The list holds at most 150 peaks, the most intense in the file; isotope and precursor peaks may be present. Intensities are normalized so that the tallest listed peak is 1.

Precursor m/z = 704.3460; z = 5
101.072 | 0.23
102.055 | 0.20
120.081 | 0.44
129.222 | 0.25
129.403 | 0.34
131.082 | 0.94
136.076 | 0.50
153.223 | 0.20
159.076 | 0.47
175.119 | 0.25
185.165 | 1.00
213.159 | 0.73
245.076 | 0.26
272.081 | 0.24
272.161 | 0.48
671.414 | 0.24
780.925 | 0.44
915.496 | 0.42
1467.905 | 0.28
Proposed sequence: SAIANAEHNYEMDANNLVISQAFVDEGPTLKR, 60%
Ion assignments:
101.072 imm. Q
102.055 imm. E
120.081 imm. F
131.082 a2
136.076 imm. Y
159.076 b2
175.119 y1
185.165 internal-LV-CO
213.159 internal-LV
245.076 internal-DE
272.161 b3
671.414 y6
780.925 y14++
915.496 y8

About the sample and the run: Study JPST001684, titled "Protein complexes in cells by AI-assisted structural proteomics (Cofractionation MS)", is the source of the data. Sampled organism(s): Bacillus subtilis subsp. subtilis str. 168. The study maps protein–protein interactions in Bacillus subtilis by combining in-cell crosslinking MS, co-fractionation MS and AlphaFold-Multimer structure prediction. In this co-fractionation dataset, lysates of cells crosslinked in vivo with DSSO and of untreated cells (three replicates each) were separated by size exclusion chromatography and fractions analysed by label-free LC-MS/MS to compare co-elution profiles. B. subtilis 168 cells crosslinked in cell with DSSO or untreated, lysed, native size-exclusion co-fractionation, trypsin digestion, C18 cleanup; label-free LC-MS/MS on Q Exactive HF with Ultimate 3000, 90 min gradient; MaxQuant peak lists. The sample: strain: 168. The digestion used trypsin.